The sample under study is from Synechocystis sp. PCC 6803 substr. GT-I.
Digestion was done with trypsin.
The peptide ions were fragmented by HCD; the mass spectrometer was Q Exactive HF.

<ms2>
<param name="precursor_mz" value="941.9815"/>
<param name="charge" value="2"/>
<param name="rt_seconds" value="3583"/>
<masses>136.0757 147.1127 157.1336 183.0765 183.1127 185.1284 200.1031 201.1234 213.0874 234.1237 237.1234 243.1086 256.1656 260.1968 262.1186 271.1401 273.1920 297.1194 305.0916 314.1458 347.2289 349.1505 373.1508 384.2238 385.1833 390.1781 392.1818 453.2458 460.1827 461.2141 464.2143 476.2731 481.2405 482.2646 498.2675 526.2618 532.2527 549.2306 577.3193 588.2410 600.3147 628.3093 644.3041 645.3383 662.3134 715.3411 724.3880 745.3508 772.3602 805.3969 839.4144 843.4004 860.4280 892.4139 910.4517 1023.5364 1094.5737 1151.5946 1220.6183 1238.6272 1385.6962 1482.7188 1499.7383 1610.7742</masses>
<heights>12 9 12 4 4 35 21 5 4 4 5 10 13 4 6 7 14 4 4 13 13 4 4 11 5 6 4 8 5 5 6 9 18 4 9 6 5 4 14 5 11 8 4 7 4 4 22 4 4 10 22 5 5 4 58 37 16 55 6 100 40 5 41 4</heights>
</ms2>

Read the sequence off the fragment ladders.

Converting the precursor at m/z 941.9815 (2+) to neutral mass gives 1881.948 Da.

y ladder (C-terminus first), start = water + proton (19.018):
y1 147.1127: +128.0949 = K
y2 260.1968: +113.0841 = L/I
y3 347.2289: +87.0321 = S
y4 476.2731: +129.0442 = E
y5 577.3193: +101.0462 = T
y6 724.3880: +147.0687 = F
y7 839.4144: +115.0264 = D
y8 910.4517: +71.0373 = A
y9 1023.5364: +113.0847 = L/I
y10 1094.5737: +71.0373 = A
y11 1151.5946: +57.0209 = G
y12 1238.6272: +87.0326 = S
y13 1385.6962: +147.0690 = F
y14 1499.7383: +114.0421 = N
Last y ion to whole peptide (MH+): 383.22 = a stretch of undetermined residues

From a start of one proton (1.007), the b ions read from the N-terminal end:
b2 185.1284: +184.1211 = maybe A + L/I; order not shown
b3 256.1656: +71.0372 = A
b4 384.2238: +128.0582 = Q
b5 498.2675: +114.0437 = N
b6 645.3383: +147.0708 = F
b(n) 860.4280: +215.0897 = maybe N + T, or Q + S; order not shown

Combined: {184.1211}AQNFSGALADFTESLK. These steps give only the mass of each gap. Mass does not tell L from I, so L stands for either.

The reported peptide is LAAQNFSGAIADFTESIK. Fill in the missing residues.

LA weighs 184.121, for the gap of 184.1211.
The peptide's calculated mass is 1881.947 Da.

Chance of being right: 0.99
Fragment annotation: y1 = 147.1127; y2 = 260.1968; y3 = 347.2289; y4 = 476.2731; y5 = 577.3193; y6 = 724.3880; y7 = 839.4144; y8 = 910.4517; y9 = 1023.5364; y10 = 1094.5737; y11 = 1151.5946; y12 = 1238.6272; y13 = 1385.6962; y14 = 1499.7383; b2 = 185.1284; b3 = 256.1656; b4 = 384.2238; b5 = 498.2675; b6 = 645.3383; b9 = 860.4280; y12-H2O = 1220.6183; y14-NH3 = 1482.7188; y15-NH3 = 1610.7742; y15-H2O^2+ = 805.3969; b5-NH3 = 481.2405; b6-NH3 = 628.3093; b7-NH3 = 715.3411; b8-NH3 = 772.3602; b9-NH3 = 843.4004; a2 = 157.1336; SI-H2O internal = 183.1127; AQ internal = 200.1031; SI internal = 201.1234; NF-CO internal = 234.1237; QN internal = 243.1086; NF internal = 262.1186; AAQ internal = 271.1401; AQN internal = 314.1458; AAQN internal = 385.1833; QNF internal = 390.1781; AQNF internal = 461.2141
Looks chimeric with: GYQEAITLQPDYAEAYQNLAVTSFK/3 at m/z 940.80, with b3 = 349.1505; y4 = 482.2646; b5 = 549.2306; b6 = 662.3134